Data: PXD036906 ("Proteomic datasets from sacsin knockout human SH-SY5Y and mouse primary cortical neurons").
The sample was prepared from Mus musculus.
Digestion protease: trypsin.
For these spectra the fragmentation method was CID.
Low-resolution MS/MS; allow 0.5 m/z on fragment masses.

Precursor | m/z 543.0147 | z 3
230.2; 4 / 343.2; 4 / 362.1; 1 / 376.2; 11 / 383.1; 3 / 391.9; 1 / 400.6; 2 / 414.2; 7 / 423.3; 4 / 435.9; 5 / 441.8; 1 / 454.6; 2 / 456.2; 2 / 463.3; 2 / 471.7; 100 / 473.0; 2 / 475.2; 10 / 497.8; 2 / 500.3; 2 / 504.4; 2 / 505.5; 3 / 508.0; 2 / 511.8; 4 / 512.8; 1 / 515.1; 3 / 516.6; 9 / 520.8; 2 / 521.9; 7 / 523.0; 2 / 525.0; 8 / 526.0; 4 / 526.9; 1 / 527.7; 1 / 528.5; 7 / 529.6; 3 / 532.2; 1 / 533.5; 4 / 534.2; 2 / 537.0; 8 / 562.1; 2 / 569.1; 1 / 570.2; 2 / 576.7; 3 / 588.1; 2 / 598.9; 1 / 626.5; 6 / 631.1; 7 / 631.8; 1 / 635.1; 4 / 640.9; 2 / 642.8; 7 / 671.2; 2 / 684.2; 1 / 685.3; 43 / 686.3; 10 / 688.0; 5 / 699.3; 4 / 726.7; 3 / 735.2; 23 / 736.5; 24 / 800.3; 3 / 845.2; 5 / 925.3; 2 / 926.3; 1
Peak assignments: 376.2 y_1 +K(tmt); 475.2 y_2 +V; 685.3 y_4 +PI; 800.3 y_5 +D; 642.8 y_9 2+; 343.2 b_1 +(tmt)-I; 414.2 b_5 2+; 471.7 b_6 2+ +D; 626.5 b_9 2+ +PIV; 537.0 prec-H2O 3+; 686.3 y_4 13C
Putative IDs:
1) (tmt)-ILNTRDPIVK(tmt), 99%
PTMs: a TMT 6/10/11-plex tag on the N-terminus and a TMT 6/10/11-plex tag on K10; Chemical formula: C68[13C]8H133N17[15N]2O19; Calculated mass: 1626.0234 Da; Error: -0.7 ppm; Share of listed intensity explained: 52%; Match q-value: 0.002; From protein: Armadillo repeat-containing X-linked protein 3 (Armcx3, Q8BHS6); Protein positions: 171-180